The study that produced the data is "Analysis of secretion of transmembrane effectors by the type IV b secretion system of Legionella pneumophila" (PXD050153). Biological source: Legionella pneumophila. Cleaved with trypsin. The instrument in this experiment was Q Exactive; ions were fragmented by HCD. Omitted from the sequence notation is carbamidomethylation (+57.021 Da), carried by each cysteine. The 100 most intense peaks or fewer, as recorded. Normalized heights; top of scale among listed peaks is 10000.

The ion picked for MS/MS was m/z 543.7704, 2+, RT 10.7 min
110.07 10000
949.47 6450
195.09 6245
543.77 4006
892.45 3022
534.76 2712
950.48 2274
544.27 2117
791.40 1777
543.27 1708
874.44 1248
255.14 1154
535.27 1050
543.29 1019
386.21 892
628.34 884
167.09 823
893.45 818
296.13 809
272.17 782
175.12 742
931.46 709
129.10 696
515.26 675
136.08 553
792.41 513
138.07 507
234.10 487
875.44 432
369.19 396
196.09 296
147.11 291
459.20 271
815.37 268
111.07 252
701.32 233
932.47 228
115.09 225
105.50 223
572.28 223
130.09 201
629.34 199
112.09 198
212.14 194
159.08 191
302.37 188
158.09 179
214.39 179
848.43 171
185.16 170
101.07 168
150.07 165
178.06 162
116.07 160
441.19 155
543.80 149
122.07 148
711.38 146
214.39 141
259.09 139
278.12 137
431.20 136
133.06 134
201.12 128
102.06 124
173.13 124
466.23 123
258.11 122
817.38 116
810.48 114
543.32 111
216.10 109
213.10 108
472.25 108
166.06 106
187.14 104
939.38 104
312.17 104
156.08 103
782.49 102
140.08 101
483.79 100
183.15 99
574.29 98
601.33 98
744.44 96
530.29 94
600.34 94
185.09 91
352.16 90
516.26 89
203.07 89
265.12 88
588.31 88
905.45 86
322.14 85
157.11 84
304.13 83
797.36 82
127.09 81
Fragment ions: imm(E) at 102.06, imm(H) at 110.07, imm(H) M+1 at 111.07, imm(R-NH3) at 112.09, imm(Y) at 136.08, y1-H2O at 157.11, y1-NH3 at 158.09, internal GT at 159.08, a2 at 167.09, y1 at 175.12, b2 at 195.09, b2 M+1 at 196.09, y2-NH3 at 255.14, internal TY at 265.12, y2 at 272.17, b3-H2O at 278.12, b3 at 296.13, internal GTY-H2O at 304.13, internal GTY at 322.14, y3-NH3 at 369.19, y3 at 386.21, a4 at 431.20, b4-H2O at 441.19, b4 at 459.20, y8-H2O++ at 466.23, y4 at 515.26, y4 M+1 at 516.26, prec-H2O++ at 534.76, prec-H2O++ M+1 at 535.27, prec++ at 543.77, prec++ M+1 at 544.27, b5 at 572.28, y5 at 628.34, y5 M+1 at 629.34, b6 at 701.32, y6 at 791.40, y6 M+1 at 792.41, b7-H2O at 797.36, b7 at 815.37, y7-H2O at 874.44, y7-H2O M+1 at 875.44, y7 at 892.45, y7 M+1 at 893.45, y8-H2O at 931.46, y8-H2O M+1 at 932.47, y8 at 949.47, y8 M+1 at 950.48
Top hit: HGTYLENPR, 99%
Modifications: none
Molecular formula: C47H71N15O15
Theoretical neutral mass: 1085.5254 Da
Error: +0.8 ppm
Bonds covered: 8 of 8
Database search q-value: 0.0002
Measured neutral mass: 1085.526 Da
Order not shown by the fragments: none